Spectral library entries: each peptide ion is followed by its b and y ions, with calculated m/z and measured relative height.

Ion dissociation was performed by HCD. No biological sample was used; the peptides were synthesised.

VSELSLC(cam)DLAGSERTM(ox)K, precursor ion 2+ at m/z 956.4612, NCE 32
-----
- 147.113: 7 = y1
- 187.108: 15 = b2
- 294.148: 8 = y2
- 316.150: 67 = b3
- 429.234: 11 = b4
- 516.266: 12 = b5
- 551.297: 12 = y4
- 629.350: 8 = b6
- 642.290: 13 = y11^2+
- 680.340: 8 = y5
- 742.348: 14 = y13^2+
- 767.372: 25 = y6
- 798.890: 8 = y14^2+
- 824.393: 81 = y7
- 863.411: 16 = y15^2+
- 895.430: 78 = y8
- 906.927: 9 = y16^2+
- 1008.514: 45 = y9
- 1123.541: 48 = y10
- 1283.572: 100 = y11
- 1396.656: 46 = y12
- 1483.688: 67 = y13
-----

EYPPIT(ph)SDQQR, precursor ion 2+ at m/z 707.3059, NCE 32
-----
- 175.119: 2 = y1
- 293.113: 4 = b2
- 431.236: 5 = y3
- 546.263: 2 = y4
- 561.253: 100 = y9^2+
- 633.295: 6 = y5
- 814.309: 2 = y6
- 1024.446: 6 = y8
- 1121.499: 4 = y9
-----

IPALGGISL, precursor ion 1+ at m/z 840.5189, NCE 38
-----
- 132.102: 1 = y1
- 211.144: 41 = b2
- 219.134: 14 = y2
- 282.181: 100 = b3
- 395.265: 9 = b4
- 452.287: 3 = b5
- 509.308: 28 = b6
- 559.345: 1 = y6
- 622.392: 3 = b7
- 709.424: 3 = b8
- 727.435: 7 = y8
-----

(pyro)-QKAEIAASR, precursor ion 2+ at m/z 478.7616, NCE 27
-----
- 175.119: 4 = y1
- 240.134: 48 = b2
- 262.151: 12 = y2
- 311.171: 26 = b3
- 333.188: 28 = y3
- 404.225: 100 = y4
- 423.246: 1 = y8^2+
- 440.214: 35 = b4
- 517.309: 61 = y5
- 553.298: 26 = b5
- 624.335: 7 = b6
- 646.352: 34 = y6
- 695.372: 3 = b7
- 717.389: 54 = y7
-----

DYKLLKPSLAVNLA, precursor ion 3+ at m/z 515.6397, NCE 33
-----
- 203.139: 40 = y2
- 279.098: 19 = b2
- 317.182: 2 = y3
- 407.193: 17 = b3
- 456.779: 2 = y9^2+
- 520.277: 57 = b4
- 529.816: 6 = b9^2+
- 565.334: 39 = b10^2+
- 614.869: 27 = b11^2+
- 633.361: 100 = b5
- 671.890: 46 = b12^2+
- 728.432: 4 = b13^2+
- 761.456: 15 = b6
- 1058.625: 3 = b9
- 1129.662: 13 = b10
- 1228.730: 6 = b11
- 1342.773: 3 = b12
-----

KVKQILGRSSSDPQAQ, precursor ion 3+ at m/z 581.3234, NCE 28
-----
- 147.076: 54 = y1
- 218.114: 42 = y2
- 228.171: 1 = b2
- 443.225: 8 = y4
- 592.859: 3 = b11^2+
- 597.408: 1 = b5
- 650.373: 78 = b12^2+
- 698.899: 13 = b13^2+
- 762.928: 100 = b14^2+
- 798.447: 80 = b15^2+
- 1299.738: 3 = b12
-----

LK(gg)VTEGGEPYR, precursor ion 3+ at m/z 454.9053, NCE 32
-----
- 175.119: 22 = y1
- 218.121: 21 = y3^2+
- 278.676: 3 = b4^2+
- 338.182: 12 = y2
- 356.229: 5 = b2
- 435.235: 100 = y3
- 455.298: 6 = b3
- 556.345: 3 = b4
- 564.278: 8 = y4
- 621.299: 9 = y5
- 678.321: 23 = y6
- 685.388: 3 = b5
- 799.431: 9 = b7
- 807.363: 7 = y7
-----

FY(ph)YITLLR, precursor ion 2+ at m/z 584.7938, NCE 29
-----
- 175.119: 10 = y1
- 288.203: 10 = y2
- 391.105: 69 = b2
- 401.287: 13 = y3
- 502.335: 56 = y4
- 554.169: 36 = b3
- 615.419: 33 = y5
- 667.253: 6 = b4
- 768.300: 3 = b5
- 778.482: 100 = y6
- 1021.512: 36 = y7
-----

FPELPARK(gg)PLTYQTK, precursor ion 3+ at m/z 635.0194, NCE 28
-----
- 147.113: 6 = y1
- 245.128: 14 = b2
- 248.160: 6 = y2
- 374.171: 15 = b3
- 425.737: 1 = y7^2+
- 487.255: 8 = b4
- 527.296: 1 = b8^2+
- 539.282: 2 = y4
- 624.857: 2 = y9^2+
- 640.330: 3 = y5
- 660.375: 3 = y10^2+
- 708.902: 100 = y11^2+
- 765.444: 38 = y12^2+
- 829.965: 66 = y13^2+
- 850.467: 5 = y7
- 878.491: 33 = y14^2+
-----

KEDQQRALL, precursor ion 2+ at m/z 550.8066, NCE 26
-----
- 132.102: 3 = y1
- 245.186: 4 = y2
- 258.145: 5 = b2
- 373.172: 23 = b3
- 393.199: 6 = b6^2+
- 428.717: 15 = b7^2+
- 472.324: 6 = y4
- 485.259: 100 = b8^2+
- 501.230: 2 = b4
- 600.383: 9 = y5
- 629.289: 2 = b5
- 728.441: 28 = y6
- 843.468: 43 = y7
- 856.427: 3 = b7
- 969.511: 2 = b8
- 972.511: 56 = y8
-----